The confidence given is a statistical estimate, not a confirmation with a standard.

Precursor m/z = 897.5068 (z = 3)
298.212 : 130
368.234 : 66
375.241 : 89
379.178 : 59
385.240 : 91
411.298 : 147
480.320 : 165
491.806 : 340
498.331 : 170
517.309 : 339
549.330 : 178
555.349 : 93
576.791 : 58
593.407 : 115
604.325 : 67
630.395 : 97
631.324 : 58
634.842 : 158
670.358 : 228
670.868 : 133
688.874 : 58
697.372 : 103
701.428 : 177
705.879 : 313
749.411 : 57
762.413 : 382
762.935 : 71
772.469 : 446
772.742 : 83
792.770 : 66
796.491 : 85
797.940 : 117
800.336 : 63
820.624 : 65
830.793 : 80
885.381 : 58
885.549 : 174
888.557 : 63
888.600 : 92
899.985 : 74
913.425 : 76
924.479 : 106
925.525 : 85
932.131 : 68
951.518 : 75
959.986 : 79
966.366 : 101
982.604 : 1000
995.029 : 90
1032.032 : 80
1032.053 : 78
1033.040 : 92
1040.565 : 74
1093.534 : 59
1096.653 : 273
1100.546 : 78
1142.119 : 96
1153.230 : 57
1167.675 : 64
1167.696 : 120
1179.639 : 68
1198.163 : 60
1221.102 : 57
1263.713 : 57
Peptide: ALLLSLGQEVDEAALANPIAALAALSR, probability 99%
PTMs: none
Chemical formula: C119H204N32O38
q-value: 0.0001
Order taken from the database: A1-L3, G7-Q8, V10-L15, L25-R27
Ion assignments:
* 375.241 = y3
* 517.309 = y5
* 630.395 = y6
* 701.428 = y7
* 772.469 = y8
* 885.549 = y9
* 982.604 = y10
* 491.806 = y10^2
* 1096.653 = y11
* 1167.675 = y12
* 1040.565 = y21^2
* 298.212 = b3
* 411.298 = b4
* 498.331 = b5
* 796.491 = b8
* 925.525 = b9
* 1032.032 = y21-17^2
* 480.320 = b5-18
* 593.407 = b6-18

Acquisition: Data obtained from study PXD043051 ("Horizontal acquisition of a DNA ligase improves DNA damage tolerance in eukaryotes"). Taxon: Adineta vaga. Sample conditions: material: whole animal soluble protein extract. Peptides were produced with trypsin as the protease. MS instrument: timsTOF Pro.